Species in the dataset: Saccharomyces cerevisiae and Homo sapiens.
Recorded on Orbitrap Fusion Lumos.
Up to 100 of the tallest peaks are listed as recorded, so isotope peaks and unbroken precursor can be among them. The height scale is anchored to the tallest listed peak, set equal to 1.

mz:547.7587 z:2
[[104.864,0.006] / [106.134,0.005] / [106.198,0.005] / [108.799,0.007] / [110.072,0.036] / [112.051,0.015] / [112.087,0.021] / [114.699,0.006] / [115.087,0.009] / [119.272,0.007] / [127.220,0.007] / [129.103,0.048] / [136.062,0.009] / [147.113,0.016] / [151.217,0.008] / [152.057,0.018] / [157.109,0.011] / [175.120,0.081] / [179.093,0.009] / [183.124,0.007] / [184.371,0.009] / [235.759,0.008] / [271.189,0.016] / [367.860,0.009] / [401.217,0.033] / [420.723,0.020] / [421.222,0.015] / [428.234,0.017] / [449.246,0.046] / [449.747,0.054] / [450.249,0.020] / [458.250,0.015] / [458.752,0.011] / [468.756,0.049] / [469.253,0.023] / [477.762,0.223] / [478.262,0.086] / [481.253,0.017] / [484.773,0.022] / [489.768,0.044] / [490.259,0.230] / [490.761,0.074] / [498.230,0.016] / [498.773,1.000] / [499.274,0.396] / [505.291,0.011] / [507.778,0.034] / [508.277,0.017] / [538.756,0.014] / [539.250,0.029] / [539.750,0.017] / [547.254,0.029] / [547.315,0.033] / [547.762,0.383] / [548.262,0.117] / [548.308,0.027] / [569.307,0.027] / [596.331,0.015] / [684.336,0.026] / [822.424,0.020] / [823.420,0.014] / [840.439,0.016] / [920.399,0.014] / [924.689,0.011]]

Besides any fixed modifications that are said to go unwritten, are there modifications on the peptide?
Yes, record phosphorylation on S5.

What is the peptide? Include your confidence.
RRDVS(+79.97)PER
Certainty: 99%

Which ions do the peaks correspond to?
R-NH3 immonium 112.087
y1-H2O+ 157.109
y1+ 175.120
y3+ 401.217
y7-H3PO4++ 420.723
y7-H3PO4++ M+1 421.222
b3+ 428.234
precursor-H3PO4++ 498.773
precursor-H3PO4++ M+1 499.274
precursor-H2O++ 538.756
precursor-NH3++ 539.250
precursor-NH3++ M+1 539.750
precursor++ 547.762
precursor++ M+1 548.262
y5-H3PO4+ 569.307
b5-H3PO4+ 596.331
y6-H3PO4+ 684.336
b7-H3PO4+ 822.424
b7-H3PO4+ M+1 823.420
y7-H3PO4+ 840.439
b7+ 920.399

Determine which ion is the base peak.
m/z 498.773 is identified as precursor-H3PO4++, representing the whole peptide after loss of phosphoric acid.